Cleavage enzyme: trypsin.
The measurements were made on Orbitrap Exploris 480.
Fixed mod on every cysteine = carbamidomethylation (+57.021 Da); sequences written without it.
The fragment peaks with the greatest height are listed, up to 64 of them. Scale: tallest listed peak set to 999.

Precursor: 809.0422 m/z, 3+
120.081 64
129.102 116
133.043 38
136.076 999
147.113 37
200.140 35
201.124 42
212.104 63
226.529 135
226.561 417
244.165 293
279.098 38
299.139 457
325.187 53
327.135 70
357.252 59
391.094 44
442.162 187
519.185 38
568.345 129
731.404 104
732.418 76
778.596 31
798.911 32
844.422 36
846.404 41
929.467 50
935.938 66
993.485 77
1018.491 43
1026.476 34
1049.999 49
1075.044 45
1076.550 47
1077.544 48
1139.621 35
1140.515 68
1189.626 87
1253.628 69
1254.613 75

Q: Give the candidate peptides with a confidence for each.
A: YYDICDDKVLFM[+15.9949]DYPNLPK
P(correct): 99%

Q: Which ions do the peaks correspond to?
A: 120.081 = imm F, 129.102 = y1-H2O, 133.043 = imm C(cam), 136.076 = imm Y, 147.113 = y1, 212.104 = PN internal, 244.165 = y2, 279.098 = YD internal, 299.139 = a2, 325.187 = PNL internal, 327.135 = b2, 357.252 = y3, 391.094 = CDD internal, 442.162 = b3, 519.185 = CDDK internal, 568.345 = y5, 731.404 = y6, 935.938 = y15^2, 993.485 = y8, 1049.999 = y17^2, 1076.550 = y9-CH4SO, 1077.544 = y9-CH4SO iso1, 1189.626 = y10-CH4SO, 1253.628 = y10

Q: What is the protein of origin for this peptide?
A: Pyruvate kinase (DAEQUDRAFT_720347, A0A165UMB0, Daedalea quercina), residues 131 to 149; the same sequence is also encoded elsewhere (other genes: 1).

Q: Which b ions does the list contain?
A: b2 and b3.